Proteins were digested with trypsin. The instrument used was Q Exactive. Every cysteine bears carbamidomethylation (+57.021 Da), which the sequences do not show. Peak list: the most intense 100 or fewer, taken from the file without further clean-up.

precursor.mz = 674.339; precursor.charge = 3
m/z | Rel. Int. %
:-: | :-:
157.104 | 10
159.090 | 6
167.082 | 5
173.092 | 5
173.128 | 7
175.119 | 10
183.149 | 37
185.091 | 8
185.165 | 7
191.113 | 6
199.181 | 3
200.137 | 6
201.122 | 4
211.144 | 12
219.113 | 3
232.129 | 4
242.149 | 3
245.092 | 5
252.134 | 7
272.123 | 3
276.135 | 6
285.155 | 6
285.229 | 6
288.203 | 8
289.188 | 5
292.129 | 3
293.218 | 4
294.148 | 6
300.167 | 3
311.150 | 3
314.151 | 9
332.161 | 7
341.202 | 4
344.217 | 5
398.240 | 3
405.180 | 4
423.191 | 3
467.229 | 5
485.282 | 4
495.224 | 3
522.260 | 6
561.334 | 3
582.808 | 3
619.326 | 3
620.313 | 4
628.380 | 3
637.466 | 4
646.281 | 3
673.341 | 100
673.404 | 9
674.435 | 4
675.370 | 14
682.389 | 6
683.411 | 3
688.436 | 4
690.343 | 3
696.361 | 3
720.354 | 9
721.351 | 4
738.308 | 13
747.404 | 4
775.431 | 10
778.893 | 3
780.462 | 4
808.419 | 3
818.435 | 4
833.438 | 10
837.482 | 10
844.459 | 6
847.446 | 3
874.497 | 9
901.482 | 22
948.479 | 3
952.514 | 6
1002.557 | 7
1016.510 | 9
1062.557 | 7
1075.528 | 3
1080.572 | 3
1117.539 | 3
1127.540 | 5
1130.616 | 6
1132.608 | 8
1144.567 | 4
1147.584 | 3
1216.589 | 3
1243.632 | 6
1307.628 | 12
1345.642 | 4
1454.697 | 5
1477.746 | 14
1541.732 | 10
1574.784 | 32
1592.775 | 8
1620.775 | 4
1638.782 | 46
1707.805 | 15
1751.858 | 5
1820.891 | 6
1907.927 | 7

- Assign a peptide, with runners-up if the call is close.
  * ATPLPSFYQDGPPKVEM(+15.99)K, firm, 99%

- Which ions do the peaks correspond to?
  - b2, 173.092
- a3, 242.149
- b3-H2O, 252.134
- y2, 294.148
- internal PSF-H2O, 314.151
- internal PSF, 332.161
- y3-H2O, 405.180
- y3, 423.191
- internal PSFY, 495.224
- y4, 522.260
- y6-CH4SO, 683.411
- internal PSFYQD, 738.308
- y6, 747.404
- y7-CH4SO, 780.462
- y8-CH4SO, 837.482
- y7, 844.459
- y8, 901.482
- y9-CH4SO, 952.514
- y9, 1016.510
- y10-CH4SO, 1080.572
- y10-NH3, 1127.540
- y10, 1144.567
- y11-CH4SO, 1243.632
- y11, 1307.628
- y12, 1454.697
- y13, 1541.732
- y14-CH4SO, 1574.784
- y14-H2O, 1620.775
- y14, 1638.782
- y15, 1751.858
Probable second peptide in the scan: FAGAQVVDSSVLR/2 at m/z 674.86, with y1 175.119, b2 219.113, b3 276.135, y2 288.203, y5 561.334, y7 775.431, y8 874.497, y9 1002.557, y11 1130.616